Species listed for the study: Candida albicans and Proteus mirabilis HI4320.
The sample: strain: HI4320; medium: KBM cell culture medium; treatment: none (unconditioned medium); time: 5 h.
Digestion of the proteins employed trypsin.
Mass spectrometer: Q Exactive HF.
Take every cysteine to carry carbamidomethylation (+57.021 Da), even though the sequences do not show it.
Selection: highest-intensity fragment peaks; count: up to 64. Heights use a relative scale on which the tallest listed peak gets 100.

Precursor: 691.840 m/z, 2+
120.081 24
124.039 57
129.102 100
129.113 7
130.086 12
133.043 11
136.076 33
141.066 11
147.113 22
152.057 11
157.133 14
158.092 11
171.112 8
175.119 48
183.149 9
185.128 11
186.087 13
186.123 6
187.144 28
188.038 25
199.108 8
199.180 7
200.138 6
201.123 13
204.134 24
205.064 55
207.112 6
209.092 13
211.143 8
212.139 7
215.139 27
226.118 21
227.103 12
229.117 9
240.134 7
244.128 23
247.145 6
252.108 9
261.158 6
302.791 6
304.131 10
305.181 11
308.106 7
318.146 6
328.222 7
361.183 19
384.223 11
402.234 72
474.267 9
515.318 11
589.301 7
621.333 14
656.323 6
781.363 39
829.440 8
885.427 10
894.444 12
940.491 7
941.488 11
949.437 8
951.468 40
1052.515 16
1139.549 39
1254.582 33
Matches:
1. KDSTGICFIGER: 99%
Elemental formula: C58H95N17O20S
Monoisotopic mass: 1381.6660 Da
Matched intensity: 33%
From protein: tRNA-specific 2-thiouridylase MnmA (mnmA, B4EVG2)
Location: 194-205
Protein's organism: Proteus mirabilis
Observed mass: 1381.665 Da
Peak labels:
175.119,y1
361.183,y3
474.267,y4
621.333,y5
781.363,y6
894.444,y7
951.468,y8
1052.515,y9
1139.549,y10
1254.582,y11
244.128,b2
158.092,y1-NH3
226.118,b2-H2O
227.103,b2-NH3
120.081,Imm-F
129.113,Imm-R
133.043,Imm-C(cam)